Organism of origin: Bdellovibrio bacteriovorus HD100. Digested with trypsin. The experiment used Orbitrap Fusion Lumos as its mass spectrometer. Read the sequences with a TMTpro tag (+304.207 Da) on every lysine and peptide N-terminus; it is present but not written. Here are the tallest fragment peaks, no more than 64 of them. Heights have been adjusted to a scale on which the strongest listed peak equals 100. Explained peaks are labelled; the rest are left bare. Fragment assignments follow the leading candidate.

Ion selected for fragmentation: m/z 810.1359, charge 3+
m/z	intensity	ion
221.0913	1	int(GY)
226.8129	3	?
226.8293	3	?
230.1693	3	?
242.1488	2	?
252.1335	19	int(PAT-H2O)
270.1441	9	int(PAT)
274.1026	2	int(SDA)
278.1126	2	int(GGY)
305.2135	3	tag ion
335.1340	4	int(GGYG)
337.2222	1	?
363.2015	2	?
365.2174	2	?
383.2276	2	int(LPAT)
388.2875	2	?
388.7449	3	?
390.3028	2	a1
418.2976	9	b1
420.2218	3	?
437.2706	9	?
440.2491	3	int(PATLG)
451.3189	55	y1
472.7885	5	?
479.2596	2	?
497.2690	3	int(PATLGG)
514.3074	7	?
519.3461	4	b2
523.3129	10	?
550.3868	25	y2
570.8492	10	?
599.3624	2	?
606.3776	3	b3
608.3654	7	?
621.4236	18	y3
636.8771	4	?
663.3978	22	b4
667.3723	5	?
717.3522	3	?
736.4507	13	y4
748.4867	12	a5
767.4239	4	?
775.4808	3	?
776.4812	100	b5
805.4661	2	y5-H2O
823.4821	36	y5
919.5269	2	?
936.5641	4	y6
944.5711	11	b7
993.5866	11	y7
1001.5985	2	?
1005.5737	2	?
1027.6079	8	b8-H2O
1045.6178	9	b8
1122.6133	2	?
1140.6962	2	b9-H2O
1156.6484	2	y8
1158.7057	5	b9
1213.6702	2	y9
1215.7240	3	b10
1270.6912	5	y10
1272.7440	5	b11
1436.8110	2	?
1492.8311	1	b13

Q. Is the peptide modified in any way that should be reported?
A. No modification to report.

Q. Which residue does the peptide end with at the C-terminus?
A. It is lysine (K).

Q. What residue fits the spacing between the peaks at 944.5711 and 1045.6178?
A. The interval measures 101.0467 and matches threonine (T), residue mass 101.0477.

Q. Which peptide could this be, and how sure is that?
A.
1. ITSGLPATLGGYGISDAVK, very high, 99%

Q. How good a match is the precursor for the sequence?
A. Against the calculated m/z of 810.1363, the error is -0.5 ppm.